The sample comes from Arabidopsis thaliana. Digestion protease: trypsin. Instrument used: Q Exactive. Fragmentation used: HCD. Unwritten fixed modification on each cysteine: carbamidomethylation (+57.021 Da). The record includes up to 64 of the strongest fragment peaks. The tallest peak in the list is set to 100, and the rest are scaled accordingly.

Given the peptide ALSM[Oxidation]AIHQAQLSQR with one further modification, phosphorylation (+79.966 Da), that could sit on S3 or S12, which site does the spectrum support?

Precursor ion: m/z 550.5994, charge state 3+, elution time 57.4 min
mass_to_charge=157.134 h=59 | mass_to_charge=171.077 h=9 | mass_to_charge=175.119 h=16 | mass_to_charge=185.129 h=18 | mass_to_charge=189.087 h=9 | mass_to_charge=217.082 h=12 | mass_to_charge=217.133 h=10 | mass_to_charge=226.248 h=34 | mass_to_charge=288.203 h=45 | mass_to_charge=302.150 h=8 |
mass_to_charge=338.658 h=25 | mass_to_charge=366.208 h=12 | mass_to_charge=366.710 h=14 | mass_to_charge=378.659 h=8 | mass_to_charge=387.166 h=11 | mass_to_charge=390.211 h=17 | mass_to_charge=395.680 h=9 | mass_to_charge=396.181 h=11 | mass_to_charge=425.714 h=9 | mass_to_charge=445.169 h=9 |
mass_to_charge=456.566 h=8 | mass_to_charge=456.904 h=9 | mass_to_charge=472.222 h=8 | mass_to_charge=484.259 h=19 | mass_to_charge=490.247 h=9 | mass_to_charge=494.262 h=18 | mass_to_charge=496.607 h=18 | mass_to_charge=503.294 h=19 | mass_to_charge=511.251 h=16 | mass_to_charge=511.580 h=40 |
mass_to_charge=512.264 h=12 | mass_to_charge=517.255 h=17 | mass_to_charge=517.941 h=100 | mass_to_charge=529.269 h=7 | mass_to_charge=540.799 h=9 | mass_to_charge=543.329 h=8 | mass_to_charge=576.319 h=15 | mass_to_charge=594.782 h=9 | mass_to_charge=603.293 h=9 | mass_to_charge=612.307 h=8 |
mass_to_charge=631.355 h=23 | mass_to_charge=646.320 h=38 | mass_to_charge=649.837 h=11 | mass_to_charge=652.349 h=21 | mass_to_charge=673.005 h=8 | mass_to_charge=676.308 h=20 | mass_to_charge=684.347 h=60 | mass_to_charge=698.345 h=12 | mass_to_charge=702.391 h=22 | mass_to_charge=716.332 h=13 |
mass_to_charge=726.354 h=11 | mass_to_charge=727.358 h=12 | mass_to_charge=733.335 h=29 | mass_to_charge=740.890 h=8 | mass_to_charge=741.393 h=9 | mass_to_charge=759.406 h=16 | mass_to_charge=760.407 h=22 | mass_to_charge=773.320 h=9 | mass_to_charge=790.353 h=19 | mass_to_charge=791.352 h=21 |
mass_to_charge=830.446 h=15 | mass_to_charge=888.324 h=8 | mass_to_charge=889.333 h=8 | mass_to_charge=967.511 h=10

S3 accounts for y4 at 503.294, y5 at 631.355 and y6 at 702.391, which S12 cannot do. The modified residue is S3: ALS[Phospho]M[Oxidation]AIHQAQLSQR.

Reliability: 0.99
Peak annotations: 517.941 precursor-H3PO4³⁺, 684.347 y12-H3PO4²⁺, 157.134 a2, 733.335 y12²⁺, 631.355 y5, 702.391 y6, 503.294 y4, 484.259 y8²⁺, 185.129 b2, 390.211 y3, 175.119 y1, 576.319 y10²⁺, 830.446 y7, 649.837 y11²⁺, 967.511 y8, 741.393 y13-H3PO4²⁺ isotope, 425.714 b8-H3PO4²⁺, 540.799 y9²⁺, 740.890 y13-H3PO4²⁺, 472.222 b5-H3PO4, 529.269 precursor-CH4SO³⁺